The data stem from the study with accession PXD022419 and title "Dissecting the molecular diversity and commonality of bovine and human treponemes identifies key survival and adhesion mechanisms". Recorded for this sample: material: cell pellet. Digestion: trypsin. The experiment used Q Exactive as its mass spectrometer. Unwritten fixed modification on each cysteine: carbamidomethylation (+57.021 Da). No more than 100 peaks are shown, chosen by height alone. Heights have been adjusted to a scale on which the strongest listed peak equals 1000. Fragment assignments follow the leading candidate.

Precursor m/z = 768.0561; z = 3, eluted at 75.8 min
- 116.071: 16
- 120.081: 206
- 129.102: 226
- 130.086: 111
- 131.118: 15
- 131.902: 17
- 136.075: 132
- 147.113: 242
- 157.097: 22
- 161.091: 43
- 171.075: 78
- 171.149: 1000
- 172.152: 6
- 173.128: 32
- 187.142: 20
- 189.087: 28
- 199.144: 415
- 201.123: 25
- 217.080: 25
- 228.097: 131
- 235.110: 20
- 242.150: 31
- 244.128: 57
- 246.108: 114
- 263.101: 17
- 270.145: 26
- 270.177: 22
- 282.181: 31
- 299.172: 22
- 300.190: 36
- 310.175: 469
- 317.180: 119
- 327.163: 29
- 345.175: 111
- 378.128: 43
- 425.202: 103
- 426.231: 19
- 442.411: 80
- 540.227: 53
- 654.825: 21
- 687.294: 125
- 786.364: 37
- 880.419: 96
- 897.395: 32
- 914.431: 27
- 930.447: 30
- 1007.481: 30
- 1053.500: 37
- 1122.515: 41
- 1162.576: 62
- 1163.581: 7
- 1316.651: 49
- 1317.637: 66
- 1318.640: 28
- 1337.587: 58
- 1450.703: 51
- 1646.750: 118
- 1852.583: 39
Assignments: a(2) (171.15), y(2) (310.18), b(2) (199.14), y(1) (147.11), y(1)-H2O (129.10), F immonium (120.08), Y immonium (136.08), TSG-H2O internal (228.10), y(5) (687.29), y(14) (1646.75), TSG internal (246.11), y(1)-NH3 (130.09), VTSG internal (345.18), y(3) (425.20), y(15)++ (880.42), TS-H2O internal (171.08), b(12) (1162.58), SGV internal (244.13), y(4) (540.23), FDD internal (378.13), TS-CO internal (161.09), y(6) (786.36), b(3) (300.19), VT-CO internal (173.13), y(7)-NH3 (897.40), LQ internal (242.15), b(3)-H2O (282.18), TS internal (189.09), y(7) (914.43), VT internal (201.12), GV internal (157.10), b(5)-H2O (426.23), FD internal (263.10), b(12) isotope (1163.58), a(2) isotope (172.15)
Proposed peptides:
1. VVTSGVITDNPGLLQVFDDYK plus a sodium ion in place of a proton (+21.982 Da), site not determined	very likely
Source protein: Benzoyl-CoA reductase, subunit C (HMPREF9195_01437, A0AA87NRR8); Neutral mass: 2301.146 Da